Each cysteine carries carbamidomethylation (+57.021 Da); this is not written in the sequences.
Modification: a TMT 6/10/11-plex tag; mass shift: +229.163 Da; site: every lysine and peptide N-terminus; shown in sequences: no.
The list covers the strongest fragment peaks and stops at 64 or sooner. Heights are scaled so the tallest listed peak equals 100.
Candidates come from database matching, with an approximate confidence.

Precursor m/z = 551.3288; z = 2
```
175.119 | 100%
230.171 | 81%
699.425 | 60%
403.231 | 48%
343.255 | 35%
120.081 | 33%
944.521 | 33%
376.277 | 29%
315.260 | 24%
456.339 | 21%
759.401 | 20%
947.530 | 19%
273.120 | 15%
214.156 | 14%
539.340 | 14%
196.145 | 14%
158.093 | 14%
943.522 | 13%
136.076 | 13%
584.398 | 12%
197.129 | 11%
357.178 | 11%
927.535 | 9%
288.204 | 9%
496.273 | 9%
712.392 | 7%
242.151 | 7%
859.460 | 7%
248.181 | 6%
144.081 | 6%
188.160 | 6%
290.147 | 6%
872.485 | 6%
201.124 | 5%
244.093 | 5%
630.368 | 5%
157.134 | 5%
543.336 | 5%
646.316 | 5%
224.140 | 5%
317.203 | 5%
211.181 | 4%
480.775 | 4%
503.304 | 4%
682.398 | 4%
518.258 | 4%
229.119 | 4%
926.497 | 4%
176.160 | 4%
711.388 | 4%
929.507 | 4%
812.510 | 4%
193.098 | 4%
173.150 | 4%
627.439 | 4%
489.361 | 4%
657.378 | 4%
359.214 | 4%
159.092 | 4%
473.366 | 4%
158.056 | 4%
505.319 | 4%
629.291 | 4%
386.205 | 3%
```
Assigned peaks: y1 = 175.119, tag ion = 230.171, b4 = 699.425, y3 = 403.231, b1 = 343.255, a1 = 315.260, b2 = 456.339, y6 = 759.401, y2-17 = 273.120, LQ-28 internal = 214.156, y1-17 = 158.093, b3 = 584.398, LQD internal = 357.178, b6 = 927.535, LQ internal = 242.151, y2 = 290.147, DI-28 internal = 201.124, QD internal = 244.093, y5 = 646.316, b4-17 = 682.398, y4 = 518.258, DI internal = 229.119, b5 = 812.510, y5-17 = 629.291, y3-17 = 386.205
Candidate: ILQDIDR, firm, 99%
Monoisotopic mass: 1100.6393 Da
Share of listed intensity explained: 61%
Bonds covered: 6 of 6
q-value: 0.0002
Measured neutral mass: 1100.643 Da

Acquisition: The sample was taken from Mus musculus. Sample conditions: material: spinal cord, Triton X-100 insoluble fraction; extract: 0.5% Triton X-100 insoluble fraction. Digestion was done with trypsin. The peptides were measured on Orbitrap Fusion Lumos.